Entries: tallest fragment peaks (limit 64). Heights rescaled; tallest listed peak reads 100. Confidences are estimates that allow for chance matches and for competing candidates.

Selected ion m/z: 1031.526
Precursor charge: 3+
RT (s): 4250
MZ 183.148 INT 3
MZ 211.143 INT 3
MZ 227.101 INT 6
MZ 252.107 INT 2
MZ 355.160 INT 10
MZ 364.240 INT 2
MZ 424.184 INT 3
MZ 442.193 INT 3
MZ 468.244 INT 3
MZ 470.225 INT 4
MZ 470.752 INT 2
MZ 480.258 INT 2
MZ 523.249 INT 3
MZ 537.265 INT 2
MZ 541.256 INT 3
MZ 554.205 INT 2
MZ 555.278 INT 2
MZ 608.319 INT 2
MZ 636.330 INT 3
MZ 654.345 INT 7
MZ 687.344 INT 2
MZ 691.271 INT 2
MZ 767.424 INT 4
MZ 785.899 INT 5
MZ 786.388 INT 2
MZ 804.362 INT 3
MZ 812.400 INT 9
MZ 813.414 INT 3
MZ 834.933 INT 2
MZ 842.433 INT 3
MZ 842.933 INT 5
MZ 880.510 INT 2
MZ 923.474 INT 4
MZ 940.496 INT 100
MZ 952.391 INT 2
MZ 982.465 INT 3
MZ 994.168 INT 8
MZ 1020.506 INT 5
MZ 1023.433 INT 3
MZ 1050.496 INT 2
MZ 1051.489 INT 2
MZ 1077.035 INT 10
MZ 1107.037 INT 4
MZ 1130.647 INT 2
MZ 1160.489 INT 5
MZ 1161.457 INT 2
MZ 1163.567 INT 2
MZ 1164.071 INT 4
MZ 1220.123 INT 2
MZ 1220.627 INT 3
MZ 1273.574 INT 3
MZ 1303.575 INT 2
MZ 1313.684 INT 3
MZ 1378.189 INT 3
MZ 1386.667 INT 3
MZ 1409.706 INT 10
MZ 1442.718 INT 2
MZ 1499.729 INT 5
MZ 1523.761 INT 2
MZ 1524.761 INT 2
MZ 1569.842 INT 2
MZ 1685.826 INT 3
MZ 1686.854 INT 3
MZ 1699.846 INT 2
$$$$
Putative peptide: IPEQSVLLLHAC[+57.0215]AHNPTGVDPRPEQWK
Certainty: strong, 90%
Molecular formula: C137H214N40O40S | Explained intensity: 69% | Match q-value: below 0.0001 | Protein match: Aspartate aminotransferase, mitochondrial (GOT2, P00505) | Organism: Homo sapiens | Neutral mass: 3091.556 Da
What each peak is: {"a2": 183.148, "b2": 211.143, "internal-PE": 227.101, "internal-HN": 252.107, "internal-PEQ": 355.160, "internal-PEQS": 442.193, "b4": 468.244, "internal-PTGVD": 470.225, "y7(2+)": 470.752, "internal-PRPE": 480.258, "b5-18": 537.265, "internal-PEQSV": 541.256, "b5": 555.278, "b6-18": 636.330, "b6": 654.345, "y5": 687.344, "b7": 767.424, "b15(2+)": 842.433, "b15(2+) iso1": 842.933, "b8": 880.510, "y7-17": 923.474, "y7": 940.496, "y18(2+)": 1050.496, "b20(2+)": 1077.035, "y19(2+)": 1107.037, "b10": 1130.647, "y20(2+)": 1163.567, "y20(2+) iso1": 1164.071, "y21(2+)": 1220.123, "y21(2+) iso1": 1220.627, "y12": 1409.706, "y13": 1523.761, "y13 iso1": 1524.761, "b14": 1569.842}

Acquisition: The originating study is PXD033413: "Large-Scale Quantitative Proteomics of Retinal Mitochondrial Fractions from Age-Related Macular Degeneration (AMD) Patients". Source species: Homo sapiens. Recorded for this sample: material: retinal pigment epithelium, organelle-enriched fraction; clinical group: no AMD (Minnesota Grading System stage 1). Enzyme: trypsin. Spectrometer: Orbitrap Fusion Lumos.